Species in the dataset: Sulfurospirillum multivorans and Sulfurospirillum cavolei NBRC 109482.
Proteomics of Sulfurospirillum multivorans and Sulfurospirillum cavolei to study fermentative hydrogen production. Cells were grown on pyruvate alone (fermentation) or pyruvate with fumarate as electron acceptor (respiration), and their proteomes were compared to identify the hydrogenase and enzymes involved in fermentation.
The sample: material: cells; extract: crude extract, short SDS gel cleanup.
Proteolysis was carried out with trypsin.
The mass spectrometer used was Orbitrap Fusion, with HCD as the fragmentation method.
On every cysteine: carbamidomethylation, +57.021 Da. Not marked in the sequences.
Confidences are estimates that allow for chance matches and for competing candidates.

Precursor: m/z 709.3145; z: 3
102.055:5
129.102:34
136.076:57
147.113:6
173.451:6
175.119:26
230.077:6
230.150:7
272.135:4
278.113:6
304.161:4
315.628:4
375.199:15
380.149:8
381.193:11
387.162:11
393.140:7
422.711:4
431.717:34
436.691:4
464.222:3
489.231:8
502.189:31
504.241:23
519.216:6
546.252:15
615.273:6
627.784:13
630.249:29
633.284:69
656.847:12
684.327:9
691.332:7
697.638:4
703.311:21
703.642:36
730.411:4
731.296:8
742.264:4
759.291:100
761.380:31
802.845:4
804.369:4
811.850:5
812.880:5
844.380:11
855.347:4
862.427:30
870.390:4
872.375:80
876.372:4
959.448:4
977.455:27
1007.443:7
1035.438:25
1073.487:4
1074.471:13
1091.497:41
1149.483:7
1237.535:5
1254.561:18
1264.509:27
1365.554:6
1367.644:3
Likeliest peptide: RDDDQELYNDTKEEAER (almost certain)
Mods: none | Chemical formula: C85H132N26O38 | Mass error: +1.0 ppm | Explained intensity: 92% | Bonds covered: 15 of 16 | Source protein: Phospholipase D-like domain-containing protein (SMUL_1163, A0AA86DXT3) | Position in protein: 118-134 | Organism: Sulfurospirillum multivorans | Observed mass: 2124.922 Da
Fragment ions: 759.291 (b6), 872.375 (b7), 633.284 (y5), 136.076 (imm. Y), 1091.497 (y9), 703.642 (prec-NH3^3+), 431.717 (y7^2+), 502.189 (b4), 761.380 (y6), 862.427 (y7), 630.249 (b5), 977.455 (y8), 1264.509 (b10), 175.119 (y1), 1035.438 (b8), 504.241 (y4), 703.311 (prec-H2O^3+), 1254.561 (y10), 546.252 (y9^2+), 375.199 (y3), 1074.471 (y9-NH3), 627.784 (y10^2+), 387.162 (b3), 844.380 (a7), 381.193 (y6^2+), 684.327 (y11^2+), 380.149 (b6^2+), 731.296 (a6), 489.231 (y8^2+), 1007.443 (a8), 393.140 (YND internal), 1149.483 (b9), 230.150 (TK internal), 1365.554 (b11), 230.077 (ND internal), 615.273 (y5-H2O), 278.113 (YN internal), 1237.535 (y10-NH3), 811.850 (b13^2+), 812.880 (y13^2+), 102.055 (imm. E), 870.390 (y14^2+), 959.448 (y8-H2O), 315.628 (b5^2+), 422.711 (y7-H2O^2+), 804.369 (y13-NH3^2+), 1073.487 (y9-H2O), 436.691 (b7^2+), 742.264 (b6-NH3), 304.161 (y2), 876.372 (b14^2+), 855.347 (b7-NH3), 272.135 (b2), 802.845 (b13-H2O^2+), 1367.644 (y11)